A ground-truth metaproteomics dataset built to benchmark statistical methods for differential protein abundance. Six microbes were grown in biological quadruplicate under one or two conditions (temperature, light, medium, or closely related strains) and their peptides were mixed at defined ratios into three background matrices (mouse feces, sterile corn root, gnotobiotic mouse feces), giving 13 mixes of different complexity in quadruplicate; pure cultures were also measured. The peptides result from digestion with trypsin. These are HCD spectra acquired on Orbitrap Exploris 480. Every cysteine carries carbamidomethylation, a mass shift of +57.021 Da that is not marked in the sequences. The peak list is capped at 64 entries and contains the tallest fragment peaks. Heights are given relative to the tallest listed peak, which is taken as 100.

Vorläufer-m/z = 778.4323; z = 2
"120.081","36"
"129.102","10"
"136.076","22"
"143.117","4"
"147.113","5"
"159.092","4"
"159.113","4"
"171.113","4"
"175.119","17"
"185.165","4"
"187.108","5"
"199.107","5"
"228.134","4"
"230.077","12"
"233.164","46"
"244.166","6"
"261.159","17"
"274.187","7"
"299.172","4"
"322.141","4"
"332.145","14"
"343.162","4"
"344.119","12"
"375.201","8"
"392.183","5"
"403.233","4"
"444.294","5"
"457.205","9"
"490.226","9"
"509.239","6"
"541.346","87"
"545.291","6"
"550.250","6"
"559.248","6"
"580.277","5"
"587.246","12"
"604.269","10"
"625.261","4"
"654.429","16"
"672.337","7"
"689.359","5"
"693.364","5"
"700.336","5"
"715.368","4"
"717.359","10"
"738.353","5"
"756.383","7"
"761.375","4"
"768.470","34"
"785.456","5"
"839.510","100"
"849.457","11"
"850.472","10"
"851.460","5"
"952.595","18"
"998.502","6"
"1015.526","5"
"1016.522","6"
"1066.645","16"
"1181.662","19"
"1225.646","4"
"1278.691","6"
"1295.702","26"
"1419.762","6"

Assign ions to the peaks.
y(1) (175.12) | y(2) (274.19) | y(4) (444.29) | y(5) (541.35) | y(6) (654.43) | y(7) (768.47) | y(8) (839.51) | y(9) (952.60) | y(10) (1066.65) | y(11) (1181.66) | y(12) (1295.70) | b(2) (261.16) | b(3) (375.20) | b(4) (490.23) | b(5) (604.27) | b(6) (717.36) | b(9) (1015.53) | y(12)-NH3 (1278.69) | b(5)-NH3 (587.25) | b(6)-NH3 (700.34) | b(9)-NH3 (998.50) | a(2) (233.16) | a(6) (689.36) | int GI-CO (143.12) | int GI (171.11) | int IN (228.13) | int ND (230.08) | int NIA (299.17) | int IND (343.16) | int NDN (344.12) | int INDN (457.21) | Imm-F (120.08) | b(9) M+1 (1016.52)

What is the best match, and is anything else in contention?
FINDNIANIPGIVR
Confidence: 0.99

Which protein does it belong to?
Transcription regulator AsnC/Lrp ligand binding domain-containing protein (RL4589, Q1MAG6, Rhizobium johnstonii), residues 79 to 92 (shared; other genes: 2).

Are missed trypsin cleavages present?
No missed sites.

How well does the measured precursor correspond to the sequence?
Theoretical m/z 778.4332; mass error -1.1 ppm.